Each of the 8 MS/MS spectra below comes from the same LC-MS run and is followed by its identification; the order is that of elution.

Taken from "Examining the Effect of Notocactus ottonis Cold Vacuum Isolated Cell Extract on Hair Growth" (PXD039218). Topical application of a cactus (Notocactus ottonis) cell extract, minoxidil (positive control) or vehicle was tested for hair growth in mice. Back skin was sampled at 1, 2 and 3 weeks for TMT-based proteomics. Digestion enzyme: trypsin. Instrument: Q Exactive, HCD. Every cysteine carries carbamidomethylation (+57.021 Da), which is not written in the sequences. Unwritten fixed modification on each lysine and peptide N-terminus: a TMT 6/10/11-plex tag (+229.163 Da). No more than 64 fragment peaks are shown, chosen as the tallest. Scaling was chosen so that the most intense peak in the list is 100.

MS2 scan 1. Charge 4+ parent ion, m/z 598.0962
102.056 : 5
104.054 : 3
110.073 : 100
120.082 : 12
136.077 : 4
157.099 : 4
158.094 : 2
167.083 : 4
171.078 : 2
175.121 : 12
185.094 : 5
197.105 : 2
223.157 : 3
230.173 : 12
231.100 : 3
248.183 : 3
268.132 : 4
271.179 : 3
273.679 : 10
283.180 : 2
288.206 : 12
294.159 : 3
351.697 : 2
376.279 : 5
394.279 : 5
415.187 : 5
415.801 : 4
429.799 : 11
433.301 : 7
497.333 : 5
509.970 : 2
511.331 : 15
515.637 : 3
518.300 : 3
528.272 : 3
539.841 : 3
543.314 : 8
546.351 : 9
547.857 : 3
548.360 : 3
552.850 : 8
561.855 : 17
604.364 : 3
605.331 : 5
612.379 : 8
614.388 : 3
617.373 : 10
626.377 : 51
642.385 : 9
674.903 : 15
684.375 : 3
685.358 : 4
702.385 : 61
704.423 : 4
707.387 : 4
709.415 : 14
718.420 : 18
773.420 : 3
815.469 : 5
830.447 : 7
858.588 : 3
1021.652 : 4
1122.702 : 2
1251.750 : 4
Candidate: KVTAYTEPSHIPSTELR picked at isotope +2, probability 0.99
Peaks accounted for: imm E (102.056), imm H (110.073), imm Y (136.077), PS-CO internal (157.099), y1-NH3 (158.094), PS-H2O internal (167.083), y1 (175.121), PS internal (185.094), cleaved tag (230.173), TE internal (231.100), y2-NH3 (271.179), y2 (288.206), y6++ (351.697), b3++ (394.279), TEPS internal (415.187), b4++ (429.799), b5++ (511.331), y4 (518.300), PSTEL internal (528.272), b6-H2O++ (552.850), b6++ (561.855), y5 (605.331), b7-H2O++ (617.373), b7++ (626.377), b8++ (674.903), y6-H2O (684.375), y6-NH3 (685.358), y6 (702.385), b9-H2O++ (709.415), b9++ (718.420), y7 (815.469), b4 (858.588), b5 (1021.652), b6 (1122.702), b7 (1251.750)

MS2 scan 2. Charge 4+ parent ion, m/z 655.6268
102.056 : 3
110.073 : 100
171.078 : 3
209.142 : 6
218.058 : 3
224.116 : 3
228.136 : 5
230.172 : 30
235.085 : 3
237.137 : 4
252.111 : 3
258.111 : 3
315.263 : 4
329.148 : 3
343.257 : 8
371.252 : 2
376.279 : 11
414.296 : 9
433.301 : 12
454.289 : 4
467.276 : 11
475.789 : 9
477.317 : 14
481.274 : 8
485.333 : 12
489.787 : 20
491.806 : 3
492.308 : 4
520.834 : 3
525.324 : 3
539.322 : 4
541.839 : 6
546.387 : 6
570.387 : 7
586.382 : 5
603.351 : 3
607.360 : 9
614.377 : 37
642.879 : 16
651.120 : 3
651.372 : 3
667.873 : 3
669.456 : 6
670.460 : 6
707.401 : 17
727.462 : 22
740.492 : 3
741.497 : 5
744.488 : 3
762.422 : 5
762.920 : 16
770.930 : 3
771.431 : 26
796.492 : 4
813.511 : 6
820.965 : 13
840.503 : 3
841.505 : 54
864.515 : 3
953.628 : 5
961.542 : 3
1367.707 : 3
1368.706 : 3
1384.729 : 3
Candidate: LAAELNHVQEAMEGYKK picked at isotope +1, probability 0.99
Peaks accounted for: imm E (102.056), imm H (110.073), HV-CO internal (209.142), NH-CO internal (224.116), LN internal (228.136), cleaved tag (230.172), HV internal (237.137), NH internal (252.111), QE internal (258.111), a1 (315.263), QEA internal (329.148), b1 (343.257), y1 (376.279), b2 (414.296), y4++ (477.317), b7-NH3++ (481.274), b3 (485.333), b7++ (489.787), b8++ (539.322), y5++ (541.839), a4 (586.382), b9++ (603.351), y6++ (607.360), b4 (614.377), y7++ (642.879), prec-NH3++++ (651.120), prec-NH3++++ M+1 (651.372), b10++ (667.873), y8++ (707.401), b5 (727.462), y9-H2O++ (762.422), y9-NH3++ (762.920), y9++ (771.431), a6 (813.511), y10++ (820.965), b6 (841.505), y4 (953.628), b7-NH3 (961.542)

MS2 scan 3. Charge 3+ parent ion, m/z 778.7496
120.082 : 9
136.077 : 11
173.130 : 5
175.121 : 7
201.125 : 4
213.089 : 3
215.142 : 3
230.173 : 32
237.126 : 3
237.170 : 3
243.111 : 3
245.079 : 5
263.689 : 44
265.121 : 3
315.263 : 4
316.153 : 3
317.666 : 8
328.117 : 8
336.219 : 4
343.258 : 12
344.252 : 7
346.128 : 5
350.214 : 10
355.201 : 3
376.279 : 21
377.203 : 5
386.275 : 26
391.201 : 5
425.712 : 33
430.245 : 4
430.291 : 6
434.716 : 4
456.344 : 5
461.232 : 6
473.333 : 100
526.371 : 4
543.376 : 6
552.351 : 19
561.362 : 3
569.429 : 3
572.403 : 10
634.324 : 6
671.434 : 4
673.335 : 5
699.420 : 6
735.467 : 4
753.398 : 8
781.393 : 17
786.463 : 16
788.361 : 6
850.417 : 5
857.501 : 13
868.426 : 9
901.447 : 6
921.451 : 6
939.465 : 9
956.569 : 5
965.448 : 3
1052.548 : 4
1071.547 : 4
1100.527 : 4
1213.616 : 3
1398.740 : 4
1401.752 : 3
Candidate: LSLQDAVNQGLIDQDM(ox)ATR picked at isotope +1, probability 0.85
Peaks accounted for: y1 (175.121), cleaved tag (230.173), a1 (315.263), b1 (343.258), y4-CH4SO (430.245), b2 (430.291), b3 (543.376), b4 (671.434), y6-CH4SO (673.335), b5 (786.463), y7-CH4SO (788.361), b6 (857.501), y8-CH4SO (901.447), b7 (956.569), y8 (965.448), y10-CH4SO (1071.547)

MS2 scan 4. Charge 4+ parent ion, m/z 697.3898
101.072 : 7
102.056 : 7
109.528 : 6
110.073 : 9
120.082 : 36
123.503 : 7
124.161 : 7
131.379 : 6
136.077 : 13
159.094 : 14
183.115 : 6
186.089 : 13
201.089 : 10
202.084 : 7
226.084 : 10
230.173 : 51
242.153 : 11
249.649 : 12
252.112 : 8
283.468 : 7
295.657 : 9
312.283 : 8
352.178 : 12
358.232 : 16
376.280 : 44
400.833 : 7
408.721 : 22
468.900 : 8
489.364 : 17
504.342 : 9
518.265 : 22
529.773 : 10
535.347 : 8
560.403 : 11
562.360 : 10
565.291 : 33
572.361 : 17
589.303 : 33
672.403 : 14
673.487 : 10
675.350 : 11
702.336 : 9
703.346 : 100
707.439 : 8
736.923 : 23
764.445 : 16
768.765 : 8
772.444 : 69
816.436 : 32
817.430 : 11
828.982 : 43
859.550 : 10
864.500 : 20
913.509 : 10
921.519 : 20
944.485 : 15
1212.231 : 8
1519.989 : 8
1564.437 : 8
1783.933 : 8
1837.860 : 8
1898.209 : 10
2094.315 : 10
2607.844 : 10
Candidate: QCANLQNAIAEAEQRGELALK picked at isotope +1, probability 0.99
Peaks accounted for: imm Q (101.072), imm E (102.056), AN internal (186.089), AE internal (201.089), cleaved tag (230.173), LQ internal (242.153), b1 (358.232), y1 (376.280), y2 (489.364), b2 (518.265), y3 (560.403), y8++ (572.361), b3 (589.303), y10++ (672.403), y4 (673.487), a4 (675.350), b4 (703.346), y11++ (736.923), y12++ (772.444), b5 (816.436), y13++ (828.982), y6 (859.550), y14++ (864.500), y15++ (921.519), b6 (944.485)

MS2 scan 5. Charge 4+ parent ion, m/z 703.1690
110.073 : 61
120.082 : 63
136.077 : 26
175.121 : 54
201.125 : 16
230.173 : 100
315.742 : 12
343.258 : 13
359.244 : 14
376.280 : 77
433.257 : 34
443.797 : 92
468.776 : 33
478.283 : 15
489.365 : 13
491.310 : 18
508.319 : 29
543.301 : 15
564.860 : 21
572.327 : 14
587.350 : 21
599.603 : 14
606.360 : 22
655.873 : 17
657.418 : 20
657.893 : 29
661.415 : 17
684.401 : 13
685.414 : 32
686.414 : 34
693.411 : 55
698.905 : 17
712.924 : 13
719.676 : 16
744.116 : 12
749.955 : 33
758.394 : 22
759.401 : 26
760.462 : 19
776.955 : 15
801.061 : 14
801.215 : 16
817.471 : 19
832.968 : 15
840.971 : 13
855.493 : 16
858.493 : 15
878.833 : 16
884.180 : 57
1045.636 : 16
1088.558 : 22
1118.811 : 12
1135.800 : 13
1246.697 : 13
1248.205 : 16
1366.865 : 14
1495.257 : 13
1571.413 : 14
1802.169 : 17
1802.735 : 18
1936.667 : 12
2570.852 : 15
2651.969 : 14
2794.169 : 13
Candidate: AKLDELEGALHQAKEELAR picked at isotope +1, probability 0.99
Peaks accounted for: imm H (110.073), y1 (175.121), cleaved tag (230.173), y3 (359.244), b4++ (443.797), b5++ (508.319), b6++ (564.860), y8++ (587.350), y9++ (655.873), b8++ (657.893), b9-H2O++ (684.401), QAKE internal (686.414), b9++ (693.411), b10++ (749.955), b16+++ (817.471), y13++ (840.971), y7 (1045.636)

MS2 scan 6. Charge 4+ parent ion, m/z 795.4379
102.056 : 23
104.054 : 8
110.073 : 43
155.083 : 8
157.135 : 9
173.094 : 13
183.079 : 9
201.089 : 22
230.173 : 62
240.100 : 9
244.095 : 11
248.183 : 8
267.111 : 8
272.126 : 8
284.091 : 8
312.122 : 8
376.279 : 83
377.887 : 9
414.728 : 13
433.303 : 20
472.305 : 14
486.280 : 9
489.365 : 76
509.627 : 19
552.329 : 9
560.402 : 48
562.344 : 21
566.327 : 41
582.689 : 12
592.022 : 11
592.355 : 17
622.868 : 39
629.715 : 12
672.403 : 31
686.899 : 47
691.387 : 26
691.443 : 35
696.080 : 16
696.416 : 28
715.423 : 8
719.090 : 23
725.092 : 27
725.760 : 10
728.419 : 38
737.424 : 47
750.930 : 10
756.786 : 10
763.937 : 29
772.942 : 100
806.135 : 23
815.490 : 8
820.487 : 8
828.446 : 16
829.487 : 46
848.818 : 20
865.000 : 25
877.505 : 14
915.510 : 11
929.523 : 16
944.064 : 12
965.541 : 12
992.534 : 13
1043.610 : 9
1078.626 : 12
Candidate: KQCQQLQTAIAEAEQN(deam)GEMALK picked at isotope +1, probability 0.85
Peaks accounted for: imm E (102.056), imm M (104.054), TA-H2O internal (155.083), TA internal (173.094), AE-H2O internal (183.079), AE internal (201.089), cleaved tag (230.173), QN(deam) internal (244.095), AEA internal (272.126), y1 (376.279), y2 (489.365), y3 (560.402), b5++ (566.327), b6++ (622.868), b7++ (686.899), y4 (691.443), b8-H2O++ (728.419), b8++ (737.424), b9-H2O++ (763.937), b9++ (772.942), y5 (820.487), b10++ (829.487), b11++ (865.000), y6 (877.505), b12++ (929.523), y7 (992.534)

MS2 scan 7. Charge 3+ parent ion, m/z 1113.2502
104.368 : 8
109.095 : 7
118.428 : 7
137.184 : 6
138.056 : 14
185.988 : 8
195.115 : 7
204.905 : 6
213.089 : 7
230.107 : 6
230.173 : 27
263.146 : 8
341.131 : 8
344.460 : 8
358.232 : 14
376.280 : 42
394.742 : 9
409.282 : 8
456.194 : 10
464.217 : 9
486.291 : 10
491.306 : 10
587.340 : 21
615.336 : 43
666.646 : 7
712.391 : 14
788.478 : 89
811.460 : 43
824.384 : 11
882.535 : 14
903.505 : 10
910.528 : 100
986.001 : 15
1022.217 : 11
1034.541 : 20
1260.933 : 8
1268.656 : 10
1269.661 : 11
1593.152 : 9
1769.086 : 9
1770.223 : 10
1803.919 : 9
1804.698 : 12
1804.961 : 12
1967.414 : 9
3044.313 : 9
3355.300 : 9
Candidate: QQEPVVPTCPPPGDLSAADLMDPSLDK picked at isotope +2, probability 0.99
Peaks accounted for: PP internal (195.115), DP internal (213.089), cleaved tag (230.173), b1 (358.232), y1 (376.280), y5++ (394.742), PTCP internal (456.194), PPPGD internal (464.217), b2 (486.291), y2 (491.306), a3 (587.340), b3 (615.336), b4 (712.391), y5 (788.478), b5 (811.460), a6 (882.535), y6 (903.505), b6 (910.528), y17++ (986.001), y7 (1034.541), b9 (1268.656), b9 M+1 (1269.661)

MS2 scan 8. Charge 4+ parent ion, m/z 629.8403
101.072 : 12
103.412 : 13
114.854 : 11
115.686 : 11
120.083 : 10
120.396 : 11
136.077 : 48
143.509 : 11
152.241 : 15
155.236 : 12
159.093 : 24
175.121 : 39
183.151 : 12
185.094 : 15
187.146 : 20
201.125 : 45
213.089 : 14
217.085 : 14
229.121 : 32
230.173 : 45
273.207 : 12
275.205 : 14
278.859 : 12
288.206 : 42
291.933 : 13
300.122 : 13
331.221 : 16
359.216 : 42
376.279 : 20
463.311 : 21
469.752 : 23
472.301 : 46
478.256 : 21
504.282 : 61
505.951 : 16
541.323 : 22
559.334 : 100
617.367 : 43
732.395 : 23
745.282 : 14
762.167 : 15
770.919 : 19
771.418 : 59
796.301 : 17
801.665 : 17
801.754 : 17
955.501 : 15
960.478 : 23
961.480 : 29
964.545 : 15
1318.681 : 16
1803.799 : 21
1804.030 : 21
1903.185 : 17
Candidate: EISPDTTLLDLQNNDISELR picked at isotope +1, probability 0.99
Peaks accounted for: imm Q (101.072), y1 (175.121), SP internal (185.094), IS internal (201.125), PD internal (213.089), DT internal (217.085), LD internal (229.121), cleaved tag (230.173), y2 (288.206), SPD internal (300.122), a1 (331.221), b1 (359.216), b2 (472.301), y4 (504.282), b3-H2O (541.323), b3 (559.334), y5 (617.367), y6 (732.395), b5 (771.418), b7-H2O (955.501), y8 (960.478), y8 M+1 (961.480)